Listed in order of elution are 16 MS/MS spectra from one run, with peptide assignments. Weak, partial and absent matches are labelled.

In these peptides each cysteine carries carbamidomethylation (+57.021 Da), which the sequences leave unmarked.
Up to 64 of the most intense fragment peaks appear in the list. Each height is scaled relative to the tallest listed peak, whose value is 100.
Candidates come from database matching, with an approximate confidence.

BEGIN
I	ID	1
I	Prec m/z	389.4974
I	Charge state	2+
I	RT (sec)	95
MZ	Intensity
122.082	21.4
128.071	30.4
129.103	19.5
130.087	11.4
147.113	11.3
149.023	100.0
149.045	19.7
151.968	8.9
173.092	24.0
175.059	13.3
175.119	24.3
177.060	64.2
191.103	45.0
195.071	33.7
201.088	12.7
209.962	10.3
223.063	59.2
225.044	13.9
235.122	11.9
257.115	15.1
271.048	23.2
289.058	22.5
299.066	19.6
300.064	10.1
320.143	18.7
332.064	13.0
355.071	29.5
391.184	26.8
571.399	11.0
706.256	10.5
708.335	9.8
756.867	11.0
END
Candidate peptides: not identified

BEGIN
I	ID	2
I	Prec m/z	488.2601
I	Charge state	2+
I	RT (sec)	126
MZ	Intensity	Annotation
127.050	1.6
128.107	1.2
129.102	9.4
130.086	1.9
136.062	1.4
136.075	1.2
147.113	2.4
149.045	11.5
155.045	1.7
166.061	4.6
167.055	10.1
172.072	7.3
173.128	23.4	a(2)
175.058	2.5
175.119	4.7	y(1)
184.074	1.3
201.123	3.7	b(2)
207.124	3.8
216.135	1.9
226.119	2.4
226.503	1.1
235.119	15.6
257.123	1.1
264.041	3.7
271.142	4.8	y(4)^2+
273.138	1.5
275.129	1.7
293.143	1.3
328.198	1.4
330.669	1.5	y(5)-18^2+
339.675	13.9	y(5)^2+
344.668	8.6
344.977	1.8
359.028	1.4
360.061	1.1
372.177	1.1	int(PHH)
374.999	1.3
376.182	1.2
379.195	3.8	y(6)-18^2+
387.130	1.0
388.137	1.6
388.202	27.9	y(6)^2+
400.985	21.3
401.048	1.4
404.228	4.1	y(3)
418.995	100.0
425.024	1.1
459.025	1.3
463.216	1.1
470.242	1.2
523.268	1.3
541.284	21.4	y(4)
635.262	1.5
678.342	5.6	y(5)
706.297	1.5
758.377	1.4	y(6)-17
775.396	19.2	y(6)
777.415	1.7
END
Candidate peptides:
1. TVPHHTQR	80%

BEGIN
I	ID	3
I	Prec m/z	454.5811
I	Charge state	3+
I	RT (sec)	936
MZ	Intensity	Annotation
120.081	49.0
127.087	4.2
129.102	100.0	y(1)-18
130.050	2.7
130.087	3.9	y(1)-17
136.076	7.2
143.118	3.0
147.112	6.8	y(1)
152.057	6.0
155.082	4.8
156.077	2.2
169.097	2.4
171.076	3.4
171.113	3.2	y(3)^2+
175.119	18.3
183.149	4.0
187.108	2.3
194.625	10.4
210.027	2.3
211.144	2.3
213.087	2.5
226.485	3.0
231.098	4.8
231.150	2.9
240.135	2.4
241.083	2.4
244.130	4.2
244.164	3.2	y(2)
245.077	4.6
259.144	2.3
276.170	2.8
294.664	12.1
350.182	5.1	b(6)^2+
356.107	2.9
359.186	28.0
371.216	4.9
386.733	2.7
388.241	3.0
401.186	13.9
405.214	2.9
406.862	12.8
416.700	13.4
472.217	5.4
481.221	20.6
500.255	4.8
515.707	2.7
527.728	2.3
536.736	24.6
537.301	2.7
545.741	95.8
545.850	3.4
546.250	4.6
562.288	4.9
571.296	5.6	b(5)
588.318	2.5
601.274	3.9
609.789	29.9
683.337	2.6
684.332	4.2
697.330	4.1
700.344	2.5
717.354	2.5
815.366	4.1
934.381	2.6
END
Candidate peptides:
1. ASRQQQPQPPPK	50%

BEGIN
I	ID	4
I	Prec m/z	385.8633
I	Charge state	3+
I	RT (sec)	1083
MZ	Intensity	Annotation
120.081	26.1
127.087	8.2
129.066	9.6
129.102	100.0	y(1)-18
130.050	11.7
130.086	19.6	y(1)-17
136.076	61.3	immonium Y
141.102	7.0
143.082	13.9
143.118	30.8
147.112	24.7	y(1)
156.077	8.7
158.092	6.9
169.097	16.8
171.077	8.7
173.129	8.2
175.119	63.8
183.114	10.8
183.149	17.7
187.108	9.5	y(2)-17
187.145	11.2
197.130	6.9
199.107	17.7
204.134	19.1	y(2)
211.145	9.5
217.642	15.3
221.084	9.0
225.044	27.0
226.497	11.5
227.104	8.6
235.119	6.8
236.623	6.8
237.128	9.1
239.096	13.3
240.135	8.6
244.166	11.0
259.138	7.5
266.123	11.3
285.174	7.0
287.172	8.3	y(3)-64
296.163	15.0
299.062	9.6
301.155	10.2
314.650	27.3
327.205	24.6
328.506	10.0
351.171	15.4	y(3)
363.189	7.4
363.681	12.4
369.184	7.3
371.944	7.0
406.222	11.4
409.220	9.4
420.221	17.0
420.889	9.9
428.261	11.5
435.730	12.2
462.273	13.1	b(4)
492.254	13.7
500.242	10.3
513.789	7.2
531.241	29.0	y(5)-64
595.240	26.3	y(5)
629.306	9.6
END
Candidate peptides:
1. YKAVVDEM[+15.9949]GK	80%

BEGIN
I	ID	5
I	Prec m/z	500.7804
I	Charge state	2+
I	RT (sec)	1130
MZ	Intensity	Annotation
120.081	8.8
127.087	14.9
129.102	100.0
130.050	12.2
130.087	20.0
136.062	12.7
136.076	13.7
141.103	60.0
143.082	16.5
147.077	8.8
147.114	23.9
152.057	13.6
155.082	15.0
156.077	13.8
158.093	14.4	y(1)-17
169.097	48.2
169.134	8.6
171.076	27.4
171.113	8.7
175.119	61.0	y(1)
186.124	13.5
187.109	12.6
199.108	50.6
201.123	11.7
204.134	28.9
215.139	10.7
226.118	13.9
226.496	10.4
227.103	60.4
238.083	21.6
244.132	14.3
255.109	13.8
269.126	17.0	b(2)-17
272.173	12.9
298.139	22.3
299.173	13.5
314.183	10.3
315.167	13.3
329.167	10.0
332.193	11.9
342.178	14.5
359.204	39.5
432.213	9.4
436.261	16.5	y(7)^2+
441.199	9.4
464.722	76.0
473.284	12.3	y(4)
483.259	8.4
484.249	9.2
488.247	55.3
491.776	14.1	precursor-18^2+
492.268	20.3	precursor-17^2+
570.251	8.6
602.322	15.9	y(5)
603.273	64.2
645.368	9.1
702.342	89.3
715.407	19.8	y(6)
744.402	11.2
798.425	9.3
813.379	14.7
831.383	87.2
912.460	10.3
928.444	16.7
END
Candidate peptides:
1. ERLEVQAR	90%
Chemical formula: C41H73N15O14; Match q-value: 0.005

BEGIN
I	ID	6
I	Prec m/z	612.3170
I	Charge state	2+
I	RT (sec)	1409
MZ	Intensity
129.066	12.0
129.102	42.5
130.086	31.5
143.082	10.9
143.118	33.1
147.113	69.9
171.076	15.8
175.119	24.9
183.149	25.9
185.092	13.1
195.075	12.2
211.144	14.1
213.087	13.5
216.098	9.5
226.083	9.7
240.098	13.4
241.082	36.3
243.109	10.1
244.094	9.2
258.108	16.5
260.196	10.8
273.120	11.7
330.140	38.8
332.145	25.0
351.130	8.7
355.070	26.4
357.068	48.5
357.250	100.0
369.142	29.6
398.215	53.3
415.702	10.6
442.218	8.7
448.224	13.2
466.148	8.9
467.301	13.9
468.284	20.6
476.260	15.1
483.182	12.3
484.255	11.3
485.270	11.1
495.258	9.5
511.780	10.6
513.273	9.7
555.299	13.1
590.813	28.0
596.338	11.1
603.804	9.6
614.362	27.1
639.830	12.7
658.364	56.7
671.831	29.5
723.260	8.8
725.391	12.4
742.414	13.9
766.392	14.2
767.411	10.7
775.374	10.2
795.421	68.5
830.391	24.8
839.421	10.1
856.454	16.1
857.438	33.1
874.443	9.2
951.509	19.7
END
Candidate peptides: no peptide assigned

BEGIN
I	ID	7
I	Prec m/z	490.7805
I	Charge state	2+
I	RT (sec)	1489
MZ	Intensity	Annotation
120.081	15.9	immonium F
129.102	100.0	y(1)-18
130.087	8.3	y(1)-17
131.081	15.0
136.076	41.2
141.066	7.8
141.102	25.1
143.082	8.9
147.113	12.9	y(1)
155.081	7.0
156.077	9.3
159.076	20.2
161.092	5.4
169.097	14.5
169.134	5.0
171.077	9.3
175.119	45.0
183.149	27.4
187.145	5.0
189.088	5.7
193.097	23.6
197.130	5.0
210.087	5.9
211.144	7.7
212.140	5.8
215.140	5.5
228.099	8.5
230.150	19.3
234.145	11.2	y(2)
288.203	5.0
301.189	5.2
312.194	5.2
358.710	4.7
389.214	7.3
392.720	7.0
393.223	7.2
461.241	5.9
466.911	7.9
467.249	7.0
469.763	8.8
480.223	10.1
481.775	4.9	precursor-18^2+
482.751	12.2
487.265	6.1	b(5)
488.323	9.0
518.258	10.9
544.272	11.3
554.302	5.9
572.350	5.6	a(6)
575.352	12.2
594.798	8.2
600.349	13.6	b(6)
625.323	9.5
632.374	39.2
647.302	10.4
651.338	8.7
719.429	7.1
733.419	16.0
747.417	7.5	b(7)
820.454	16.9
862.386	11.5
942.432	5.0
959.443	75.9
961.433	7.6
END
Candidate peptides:
1. RATTGLFSK	80%

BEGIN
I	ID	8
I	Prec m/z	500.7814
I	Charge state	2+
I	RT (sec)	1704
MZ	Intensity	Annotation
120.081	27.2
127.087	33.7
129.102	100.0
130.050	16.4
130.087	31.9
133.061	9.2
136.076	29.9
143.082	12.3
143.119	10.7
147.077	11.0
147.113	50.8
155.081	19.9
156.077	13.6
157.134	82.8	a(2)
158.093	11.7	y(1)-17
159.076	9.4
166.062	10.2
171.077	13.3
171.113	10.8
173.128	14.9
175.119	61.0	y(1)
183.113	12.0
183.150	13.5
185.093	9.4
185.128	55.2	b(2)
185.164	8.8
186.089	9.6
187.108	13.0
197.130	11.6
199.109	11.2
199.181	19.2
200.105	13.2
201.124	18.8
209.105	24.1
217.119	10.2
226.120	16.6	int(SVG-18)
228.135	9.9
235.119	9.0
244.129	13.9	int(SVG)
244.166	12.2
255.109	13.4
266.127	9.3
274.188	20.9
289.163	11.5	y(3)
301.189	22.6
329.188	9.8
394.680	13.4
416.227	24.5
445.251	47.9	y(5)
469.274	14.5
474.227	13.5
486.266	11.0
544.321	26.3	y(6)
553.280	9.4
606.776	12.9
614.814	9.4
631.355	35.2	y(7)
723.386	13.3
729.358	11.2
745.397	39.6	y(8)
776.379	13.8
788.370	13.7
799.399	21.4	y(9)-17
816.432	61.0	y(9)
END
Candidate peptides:
1. ALANSVGVGGR	98%
Chemical formula: C41H73N15O14; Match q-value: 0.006

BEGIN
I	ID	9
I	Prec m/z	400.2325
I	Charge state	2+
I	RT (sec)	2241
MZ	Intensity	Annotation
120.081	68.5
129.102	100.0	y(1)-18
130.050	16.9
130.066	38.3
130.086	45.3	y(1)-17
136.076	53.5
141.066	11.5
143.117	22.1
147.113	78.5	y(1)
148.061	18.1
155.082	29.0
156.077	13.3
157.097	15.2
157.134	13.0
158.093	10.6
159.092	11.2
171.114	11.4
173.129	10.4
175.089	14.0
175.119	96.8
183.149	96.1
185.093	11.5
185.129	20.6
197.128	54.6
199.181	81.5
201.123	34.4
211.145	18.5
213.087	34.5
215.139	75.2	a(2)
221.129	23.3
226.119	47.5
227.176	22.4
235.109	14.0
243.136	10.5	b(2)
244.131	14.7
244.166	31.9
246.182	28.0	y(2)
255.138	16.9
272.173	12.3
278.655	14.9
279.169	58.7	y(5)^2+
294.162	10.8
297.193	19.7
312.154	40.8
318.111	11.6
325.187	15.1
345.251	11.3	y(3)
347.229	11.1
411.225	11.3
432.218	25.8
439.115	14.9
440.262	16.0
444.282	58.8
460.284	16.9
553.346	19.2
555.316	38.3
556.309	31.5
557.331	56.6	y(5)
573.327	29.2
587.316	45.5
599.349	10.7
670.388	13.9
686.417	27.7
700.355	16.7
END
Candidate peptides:
1. ELPDVVK	35%
2. EIPDVVK	35%
These differ only by I and L, which have the same mass.

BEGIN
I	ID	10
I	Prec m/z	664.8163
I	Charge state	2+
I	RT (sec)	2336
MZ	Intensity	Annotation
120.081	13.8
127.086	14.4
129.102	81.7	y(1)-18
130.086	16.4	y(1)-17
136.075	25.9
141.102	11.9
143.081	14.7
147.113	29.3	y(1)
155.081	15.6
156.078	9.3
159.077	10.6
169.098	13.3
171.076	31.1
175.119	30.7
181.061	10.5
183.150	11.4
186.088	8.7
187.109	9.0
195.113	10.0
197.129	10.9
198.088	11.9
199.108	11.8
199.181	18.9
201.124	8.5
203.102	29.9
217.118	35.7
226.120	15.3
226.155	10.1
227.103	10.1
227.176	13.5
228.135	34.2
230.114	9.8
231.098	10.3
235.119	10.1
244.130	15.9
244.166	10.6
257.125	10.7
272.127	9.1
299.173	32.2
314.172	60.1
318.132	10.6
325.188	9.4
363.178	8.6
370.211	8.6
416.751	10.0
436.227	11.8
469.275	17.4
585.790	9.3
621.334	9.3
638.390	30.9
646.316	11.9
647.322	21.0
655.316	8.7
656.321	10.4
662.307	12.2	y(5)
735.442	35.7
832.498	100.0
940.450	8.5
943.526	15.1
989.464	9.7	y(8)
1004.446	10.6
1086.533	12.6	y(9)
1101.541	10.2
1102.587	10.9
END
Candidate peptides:
1. QNPNNVAEWEK	75%

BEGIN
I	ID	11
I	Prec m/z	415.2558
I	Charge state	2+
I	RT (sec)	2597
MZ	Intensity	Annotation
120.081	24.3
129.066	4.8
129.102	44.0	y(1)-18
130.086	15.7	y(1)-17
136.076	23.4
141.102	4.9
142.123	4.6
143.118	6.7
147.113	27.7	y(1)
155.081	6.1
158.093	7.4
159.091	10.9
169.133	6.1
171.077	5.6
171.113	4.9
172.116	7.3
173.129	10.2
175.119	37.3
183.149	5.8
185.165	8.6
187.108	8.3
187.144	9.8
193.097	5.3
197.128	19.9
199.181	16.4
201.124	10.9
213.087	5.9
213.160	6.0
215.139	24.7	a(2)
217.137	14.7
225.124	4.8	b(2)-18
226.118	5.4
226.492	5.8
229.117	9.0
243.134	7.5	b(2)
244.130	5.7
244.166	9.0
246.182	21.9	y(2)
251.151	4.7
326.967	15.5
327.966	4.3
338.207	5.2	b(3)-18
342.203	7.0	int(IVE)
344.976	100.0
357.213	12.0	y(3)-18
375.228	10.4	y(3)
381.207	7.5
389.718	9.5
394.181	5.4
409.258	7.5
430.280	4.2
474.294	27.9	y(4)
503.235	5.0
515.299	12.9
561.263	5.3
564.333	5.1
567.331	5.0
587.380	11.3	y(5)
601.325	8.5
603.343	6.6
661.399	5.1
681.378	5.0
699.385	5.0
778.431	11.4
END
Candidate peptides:
1. ELIVEVK	85%
Chemical formula: C38H68N8O12; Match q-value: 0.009

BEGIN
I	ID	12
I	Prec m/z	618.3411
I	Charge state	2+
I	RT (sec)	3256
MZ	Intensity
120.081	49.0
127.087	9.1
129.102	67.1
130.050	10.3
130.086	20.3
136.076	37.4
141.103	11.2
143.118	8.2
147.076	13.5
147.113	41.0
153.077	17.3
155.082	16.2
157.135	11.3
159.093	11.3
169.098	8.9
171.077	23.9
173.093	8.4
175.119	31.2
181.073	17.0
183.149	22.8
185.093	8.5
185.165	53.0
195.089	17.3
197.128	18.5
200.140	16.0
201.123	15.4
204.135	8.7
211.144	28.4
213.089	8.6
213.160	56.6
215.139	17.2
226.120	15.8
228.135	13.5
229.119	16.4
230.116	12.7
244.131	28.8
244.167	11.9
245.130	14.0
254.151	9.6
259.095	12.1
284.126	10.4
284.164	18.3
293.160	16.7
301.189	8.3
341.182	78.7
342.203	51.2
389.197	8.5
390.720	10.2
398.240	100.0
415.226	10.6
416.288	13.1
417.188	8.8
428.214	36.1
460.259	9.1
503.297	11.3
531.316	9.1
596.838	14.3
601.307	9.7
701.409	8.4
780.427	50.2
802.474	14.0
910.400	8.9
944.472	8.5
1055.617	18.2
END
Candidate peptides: unidentified

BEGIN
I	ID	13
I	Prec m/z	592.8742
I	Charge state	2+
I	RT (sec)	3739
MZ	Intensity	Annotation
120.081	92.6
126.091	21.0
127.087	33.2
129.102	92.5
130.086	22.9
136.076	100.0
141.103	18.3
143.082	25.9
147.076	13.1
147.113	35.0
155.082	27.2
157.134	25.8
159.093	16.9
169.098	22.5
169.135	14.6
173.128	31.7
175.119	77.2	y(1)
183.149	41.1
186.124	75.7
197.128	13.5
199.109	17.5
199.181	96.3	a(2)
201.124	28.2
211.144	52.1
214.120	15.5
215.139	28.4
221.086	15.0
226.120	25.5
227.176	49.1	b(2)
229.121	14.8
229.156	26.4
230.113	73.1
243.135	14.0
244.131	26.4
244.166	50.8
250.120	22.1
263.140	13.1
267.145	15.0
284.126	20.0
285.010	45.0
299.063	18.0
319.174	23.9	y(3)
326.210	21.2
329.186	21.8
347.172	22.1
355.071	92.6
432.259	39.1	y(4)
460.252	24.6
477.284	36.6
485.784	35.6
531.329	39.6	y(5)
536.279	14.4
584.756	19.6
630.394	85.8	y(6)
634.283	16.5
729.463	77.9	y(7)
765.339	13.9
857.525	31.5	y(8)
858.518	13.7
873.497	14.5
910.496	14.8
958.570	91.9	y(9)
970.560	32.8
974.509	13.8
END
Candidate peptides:
1. LITQVVVIGSR	99%
Chemical formula: C53H97N15O15; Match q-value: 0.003

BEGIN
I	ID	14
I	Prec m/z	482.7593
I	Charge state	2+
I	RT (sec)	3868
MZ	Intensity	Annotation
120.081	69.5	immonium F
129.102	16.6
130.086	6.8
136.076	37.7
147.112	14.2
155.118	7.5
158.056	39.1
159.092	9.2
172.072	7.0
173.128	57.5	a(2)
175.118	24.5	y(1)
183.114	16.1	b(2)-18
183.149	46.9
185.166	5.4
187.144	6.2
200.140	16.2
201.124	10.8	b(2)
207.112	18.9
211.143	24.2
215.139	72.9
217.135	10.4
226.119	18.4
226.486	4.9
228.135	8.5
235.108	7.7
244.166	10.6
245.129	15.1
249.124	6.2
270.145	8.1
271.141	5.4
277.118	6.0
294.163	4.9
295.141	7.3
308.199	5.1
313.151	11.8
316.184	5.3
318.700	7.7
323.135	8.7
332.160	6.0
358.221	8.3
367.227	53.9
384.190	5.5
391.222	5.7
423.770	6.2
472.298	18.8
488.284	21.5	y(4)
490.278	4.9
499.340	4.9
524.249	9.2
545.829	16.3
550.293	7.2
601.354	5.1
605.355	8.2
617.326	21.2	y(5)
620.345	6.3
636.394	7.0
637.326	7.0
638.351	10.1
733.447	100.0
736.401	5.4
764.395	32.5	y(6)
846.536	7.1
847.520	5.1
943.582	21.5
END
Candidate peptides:
1. SLFEAIER	65%

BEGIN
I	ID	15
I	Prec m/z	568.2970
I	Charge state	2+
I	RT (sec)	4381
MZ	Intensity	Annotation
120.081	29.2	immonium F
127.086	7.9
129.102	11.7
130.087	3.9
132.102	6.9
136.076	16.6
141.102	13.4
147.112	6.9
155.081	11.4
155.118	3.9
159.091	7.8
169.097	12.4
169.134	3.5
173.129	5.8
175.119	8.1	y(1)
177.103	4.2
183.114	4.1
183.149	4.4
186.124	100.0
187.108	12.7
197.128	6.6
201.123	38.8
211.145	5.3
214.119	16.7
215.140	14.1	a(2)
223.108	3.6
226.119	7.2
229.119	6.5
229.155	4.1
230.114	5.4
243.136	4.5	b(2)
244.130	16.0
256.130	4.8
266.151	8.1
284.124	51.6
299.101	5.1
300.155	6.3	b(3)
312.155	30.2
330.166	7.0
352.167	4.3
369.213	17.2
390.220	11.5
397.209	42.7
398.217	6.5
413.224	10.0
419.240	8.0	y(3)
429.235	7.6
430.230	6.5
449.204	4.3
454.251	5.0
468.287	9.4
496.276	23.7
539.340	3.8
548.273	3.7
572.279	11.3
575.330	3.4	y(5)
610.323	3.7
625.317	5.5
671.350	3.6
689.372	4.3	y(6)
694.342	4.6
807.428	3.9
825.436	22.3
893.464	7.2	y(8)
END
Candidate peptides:
1. EIGFNGVPFR	70%

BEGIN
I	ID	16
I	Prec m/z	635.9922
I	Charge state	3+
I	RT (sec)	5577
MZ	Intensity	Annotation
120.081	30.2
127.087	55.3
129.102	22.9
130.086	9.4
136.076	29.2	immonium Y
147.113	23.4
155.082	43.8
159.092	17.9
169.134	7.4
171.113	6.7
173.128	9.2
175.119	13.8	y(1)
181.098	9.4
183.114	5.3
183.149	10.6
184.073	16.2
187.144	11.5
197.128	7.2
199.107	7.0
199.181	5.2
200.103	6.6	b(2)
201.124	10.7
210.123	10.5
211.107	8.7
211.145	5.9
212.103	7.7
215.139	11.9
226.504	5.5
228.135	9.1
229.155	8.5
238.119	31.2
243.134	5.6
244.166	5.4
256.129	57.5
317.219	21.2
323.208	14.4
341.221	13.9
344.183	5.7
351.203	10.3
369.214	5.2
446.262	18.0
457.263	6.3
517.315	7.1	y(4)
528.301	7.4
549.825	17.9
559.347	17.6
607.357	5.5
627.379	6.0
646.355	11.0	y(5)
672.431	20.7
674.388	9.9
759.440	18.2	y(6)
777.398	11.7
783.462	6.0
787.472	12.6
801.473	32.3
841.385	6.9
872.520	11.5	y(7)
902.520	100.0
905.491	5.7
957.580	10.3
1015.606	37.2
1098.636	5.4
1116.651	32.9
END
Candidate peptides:
1. AQAGDYAEEVILEQLTR	85%
Chemical formula: C82H132N22O30; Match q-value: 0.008; Protein: THIF-type NAD/FAD binding fold domain-containing protein (SEUCBS140593_004094, A0ABP0BLJ6)

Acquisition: The sample was prepared from Sporothrix sp. Peptides were produced with trypsin as the protease. Spectra were acquired by HCD fragmentation; the instrument was Orbitrap Exploris 480.